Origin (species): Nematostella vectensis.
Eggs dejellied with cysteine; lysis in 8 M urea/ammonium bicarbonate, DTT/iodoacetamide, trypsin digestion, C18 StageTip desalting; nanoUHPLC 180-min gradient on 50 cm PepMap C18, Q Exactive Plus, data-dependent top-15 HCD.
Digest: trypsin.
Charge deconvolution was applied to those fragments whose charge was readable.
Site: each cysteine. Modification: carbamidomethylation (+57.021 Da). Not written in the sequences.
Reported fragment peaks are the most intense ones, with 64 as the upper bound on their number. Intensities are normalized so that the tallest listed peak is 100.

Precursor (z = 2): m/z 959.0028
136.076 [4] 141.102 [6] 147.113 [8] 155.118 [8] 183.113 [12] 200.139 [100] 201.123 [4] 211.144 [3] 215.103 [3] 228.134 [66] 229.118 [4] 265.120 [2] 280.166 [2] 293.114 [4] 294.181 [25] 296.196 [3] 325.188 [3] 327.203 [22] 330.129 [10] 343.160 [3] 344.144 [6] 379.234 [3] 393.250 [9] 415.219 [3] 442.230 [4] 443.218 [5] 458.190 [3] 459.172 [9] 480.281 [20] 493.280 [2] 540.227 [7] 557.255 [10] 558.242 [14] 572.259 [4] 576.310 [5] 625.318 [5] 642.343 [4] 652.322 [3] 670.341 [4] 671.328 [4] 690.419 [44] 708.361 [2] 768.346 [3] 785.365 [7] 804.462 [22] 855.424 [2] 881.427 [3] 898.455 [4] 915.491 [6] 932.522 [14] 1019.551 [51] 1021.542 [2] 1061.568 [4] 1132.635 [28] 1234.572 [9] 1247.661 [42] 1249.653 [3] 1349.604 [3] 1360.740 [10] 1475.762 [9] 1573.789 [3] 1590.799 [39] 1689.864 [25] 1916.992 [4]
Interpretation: NIVDDLDLSQNPLSVFK (0.99)
Modifications: none | Molecular formula: C85H137N21O29 | Precursor error: +1.0 ppm | Intensity explained: 85% | Bonds covered: 14 of 16 | Protein match: Phytanoyl-CoA dioxygenase (NEMVEDRAFT_v1g164778, A7S038) | Taxon: Nematostella vectensis
Peaks accounted for: [(147.113, "y1"), (294.181, "y2"), (393.250, "y3"), (480.281, "y4"), (690.419, "y6"), (804.462, "y7"), (932.522, "y8"), (1019.551, "y9"), (1132.635, "y10"), (1247.661, "y11"), (1360.740, "y12"), (1475.762, "y13"), (1590.799, "y14"), (1689.864, "y15"), (228.134, "b2"), (327.203, "b3"), (442.230, "b4"), (557.255, "b5"), (670.341, "b6"), (785.365, "b7"), (898.455, "b8"), (915.491, "y8-NH3"), (1573.789, "y14-NH3"), (540.227, "b5-NH3"), (768.346, "b7-NH3"), (881.427, "b8-NH3"), (200.139, "a2"), (642.343, "a6"), (1916.992, "precursor"), (183.113, "internal LS-H2O"), (201.123, "internal LS"), (211.144, "internal PL"), (215.103, "internal VD"), (229.118, "internal DL"), (325.188, "internal NPL"), (330.129, "internal VDD"), (344.144, "internal DDL"), (459.172, "internal DDLD")]